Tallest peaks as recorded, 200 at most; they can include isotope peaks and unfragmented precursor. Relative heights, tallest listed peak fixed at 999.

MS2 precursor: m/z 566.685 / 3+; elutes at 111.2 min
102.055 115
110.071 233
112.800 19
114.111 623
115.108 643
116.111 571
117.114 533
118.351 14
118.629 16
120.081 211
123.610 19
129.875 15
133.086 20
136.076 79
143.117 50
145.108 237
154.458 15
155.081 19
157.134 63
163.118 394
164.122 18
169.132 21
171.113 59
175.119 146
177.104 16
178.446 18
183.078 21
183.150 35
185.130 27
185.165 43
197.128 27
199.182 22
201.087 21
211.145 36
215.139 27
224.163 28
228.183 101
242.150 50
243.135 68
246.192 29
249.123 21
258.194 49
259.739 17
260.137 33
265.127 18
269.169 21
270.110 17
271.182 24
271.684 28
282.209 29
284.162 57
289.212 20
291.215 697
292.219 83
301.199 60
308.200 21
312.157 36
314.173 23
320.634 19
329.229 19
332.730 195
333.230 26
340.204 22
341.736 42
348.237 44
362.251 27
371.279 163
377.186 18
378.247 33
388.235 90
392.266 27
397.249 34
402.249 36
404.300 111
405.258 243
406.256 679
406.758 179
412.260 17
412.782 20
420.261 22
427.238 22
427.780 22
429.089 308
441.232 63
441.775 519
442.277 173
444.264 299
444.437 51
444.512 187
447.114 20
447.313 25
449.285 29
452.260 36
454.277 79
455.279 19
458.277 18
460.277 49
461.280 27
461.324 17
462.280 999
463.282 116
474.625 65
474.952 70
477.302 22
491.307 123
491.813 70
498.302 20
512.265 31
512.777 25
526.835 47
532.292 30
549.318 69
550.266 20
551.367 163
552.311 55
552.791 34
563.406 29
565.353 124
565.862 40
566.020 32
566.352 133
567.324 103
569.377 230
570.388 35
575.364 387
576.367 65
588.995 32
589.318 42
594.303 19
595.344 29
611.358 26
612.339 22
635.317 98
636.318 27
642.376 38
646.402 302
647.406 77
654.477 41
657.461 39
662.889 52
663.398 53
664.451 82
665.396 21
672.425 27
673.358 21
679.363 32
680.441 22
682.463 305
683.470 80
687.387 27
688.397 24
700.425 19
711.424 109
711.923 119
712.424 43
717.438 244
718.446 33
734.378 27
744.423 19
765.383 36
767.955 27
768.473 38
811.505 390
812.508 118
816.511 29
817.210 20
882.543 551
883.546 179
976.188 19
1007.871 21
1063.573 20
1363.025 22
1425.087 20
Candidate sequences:
* [+144.1021]-ILPTLEAVAALGNK[+144.1021]	0.99
PTMs: an iTRAQ 4-plex tag on the N-terminus and an iTRAQ 4-plex tag on K14 | Backbone bonds with an ion: 12 of 13 | From protein: Interleukin enhancer-binding factor 2 (ILF2, Q12905) | Residues whose order the peaks leave open: P3-T4
Matched peaks: Imm-E = 102.055, reporter = 114.111, reporter = 115.108, reporter = 116.111, reporter = 117.114, int. AV-CO = 143.117, intact tag = 145.108, int. AL-CO = 157.134, int. AV = 171.113, int. EA-H2O = 183.078, int. LP-CO = 183.150, int. AL = 185.130, int. TL-H2O = 197.128, int. EA = 201.087, int. LP = 211.145, int. TL = 215.139, int. AVA = 242.150, int. LE = 243.135, b_1+ = 258.194, y_1+ = 291.215, y_1+ isotope = 292.219, int. LEA = 314.173, b_2+ = 371.279, y_2-NH3+ = 388.235, y_2+ = 405.258, int. PTLE = 441.232, y_3+ = 462.280, y_3+ isotope = 463.282, b_4-H2O+ = 551.367, b_4+ = 569.377, y_4+ = 575.364, y_4+ isotope = 576.367, y_5+ = 646.402, y_5+ isotope = 647.406, b_5-H2O+ = 664.451, b_5+ = 682.463, b_5+ isotope = 683.470, y_13-H2O++ = 711.923, y_13-H2O++ isotope = 712.424, y_6+ = 717.438, y_6+ isotope = 718.446, b_6+ = 811.505, b_6+ isotope = 812.508, y_7+ = 816.511, b_7+ = 882.543, b_7+ isotope = 883.546

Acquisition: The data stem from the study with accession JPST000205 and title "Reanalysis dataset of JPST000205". Species sampled: Homo sapiens. The digest was prepared with trypsin. The instrument was LTQ Orbitrap Velos.